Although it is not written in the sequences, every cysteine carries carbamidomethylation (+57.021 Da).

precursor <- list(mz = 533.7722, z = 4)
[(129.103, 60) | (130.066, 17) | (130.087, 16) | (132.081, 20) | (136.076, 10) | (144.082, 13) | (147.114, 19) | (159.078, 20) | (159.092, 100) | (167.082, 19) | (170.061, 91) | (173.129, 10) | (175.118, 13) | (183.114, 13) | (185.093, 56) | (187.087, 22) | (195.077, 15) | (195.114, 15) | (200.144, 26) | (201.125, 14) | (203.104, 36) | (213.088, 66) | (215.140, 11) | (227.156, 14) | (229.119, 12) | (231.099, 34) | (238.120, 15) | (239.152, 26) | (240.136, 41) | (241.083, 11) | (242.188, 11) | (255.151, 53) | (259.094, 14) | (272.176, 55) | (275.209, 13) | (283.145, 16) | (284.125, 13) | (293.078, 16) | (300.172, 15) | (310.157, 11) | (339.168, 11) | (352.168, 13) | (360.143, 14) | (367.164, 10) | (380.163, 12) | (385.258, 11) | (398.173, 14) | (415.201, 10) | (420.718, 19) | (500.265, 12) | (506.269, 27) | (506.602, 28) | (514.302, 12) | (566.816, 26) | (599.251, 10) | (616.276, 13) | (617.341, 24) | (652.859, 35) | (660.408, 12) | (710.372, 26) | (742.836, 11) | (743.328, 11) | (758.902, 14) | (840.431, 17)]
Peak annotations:
129.103: y1-H2O
130.087: y1-NH3
147.114: y1
159.092: immonium W
272.176: a2
275.209: y2
284.125: internal PDA
300.172: b2
360.143: internal TEE
385.258: y3-H2O
415.201: b3
506.269: y13 3+
506.602: y13 3+ isotope
514.302: y4-H2O
566.816: y9 2+
599.251: b5-NH3
616.276: b5
617.341: y10 2+
652.859: y11 2+
660.408: y5
710.372: y12 2+
758.902: y13 2+
Call: WLDSNPDATTEELKEQKK, probability 99%
Chemical formula: C92H146N24O34; Monoisotopic mass: 2131.0433 Da; Explained intensity: 38%; Backbone bonds with an ion: 10 of 17; Neutral mass: 2131.060 Da

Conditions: Taxonomy: Mytilus galloprovincialis. Sample conditions: material: digestive gland. Proteins were digested with trypsin. MS/MS acquired on LTQ Orbitrap Velos.